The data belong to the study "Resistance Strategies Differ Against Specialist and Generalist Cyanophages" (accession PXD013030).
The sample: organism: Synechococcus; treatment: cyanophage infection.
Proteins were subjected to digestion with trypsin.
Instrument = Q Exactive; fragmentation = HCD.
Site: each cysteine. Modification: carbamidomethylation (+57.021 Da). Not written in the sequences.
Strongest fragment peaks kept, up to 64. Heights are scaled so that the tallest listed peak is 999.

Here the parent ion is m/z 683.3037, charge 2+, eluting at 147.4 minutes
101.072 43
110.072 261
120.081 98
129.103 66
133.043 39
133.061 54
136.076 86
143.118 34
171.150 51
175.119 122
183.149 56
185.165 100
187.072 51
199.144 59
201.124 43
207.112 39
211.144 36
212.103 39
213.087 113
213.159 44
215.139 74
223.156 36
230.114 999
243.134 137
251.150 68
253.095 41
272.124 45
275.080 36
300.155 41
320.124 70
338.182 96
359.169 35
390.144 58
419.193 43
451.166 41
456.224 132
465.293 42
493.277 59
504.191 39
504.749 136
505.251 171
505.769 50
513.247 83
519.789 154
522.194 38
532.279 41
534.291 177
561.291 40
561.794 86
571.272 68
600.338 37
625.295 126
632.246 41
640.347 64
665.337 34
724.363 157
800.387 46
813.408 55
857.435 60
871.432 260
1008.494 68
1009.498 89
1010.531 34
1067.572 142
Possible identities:
  VIDGFMAQGGCPN (0.99)
Formula: C57H88N16O19S2; Calculated mass: 1364.5853 Da; Error: +5.5 ppm; Explained intensity: 32%; Observed mass: 1364.593 Da; Specificity: one end was not made by the enzyme; Stretches of unproven order: V1-I2, D3-F5, M6-A7
Marked peaks:
101.072 43 Imm-Q
110.072 261 unassigned
120.081 98 Imm-F
129.103 66 unassigned
133.043 39 Imm-C(cam)
133.061 54 y1
136.076 86 unassigned
143.118 34 unassigned
171.150 51 unassigned
175.119 122 unassigned
183.149 56 unassigned
185.165 100 a2
187.072 51 unassigned
199.144 59 unassigned
201.124 43 unassigned
207.112 39 unassigned
211.144 36 unassigned
212.103 39 y2-H2O
213.087 113 y2-NH3
213.159 44 b2
215.139 74 unassigned
223.156 36 unassigned
230.114 999 y2
243.134 137 unassigned
251.150 68 unassigned
253.095 41 unassigned
272.124 45 unassigned
275.080 36 int GGC
300.155 41 unassigned
320.124 70 int DGF
338.182 96 unassigned
359.169 35 unassigned
390.144 58 y3
419.193 43 unassigned
451.166 41 int DGFM
456.224 132 unassigned
465.293 42 unassigned
493.277 59 unassigned
504.191 39 y5
504.749 136 unassigned
505.251 171 unassigned
505.769 50 unassigned
513.247 83 unassigned
519.789 154 unassigned
522.194 38 unassigned
532.279 41 b5
534.291 177 unassigned
561.291 40 unassigned
561.794 86 unassigned
571.272 68 unassigned
600.338 37 unassigned
625.295 126 unassigned
632.246 41 y6
640.347 64 unassigned
665.337 34 unassigned
724.363 157 unassigned
800.387 46 unassigned
813.408 55 unassigned
857.435 60 unassigned
871.432 260 unassigned
1008.494 68 unassigned
1009.498 89 unassigned
1010.531 34 unassigned
1067.572 142 unassigned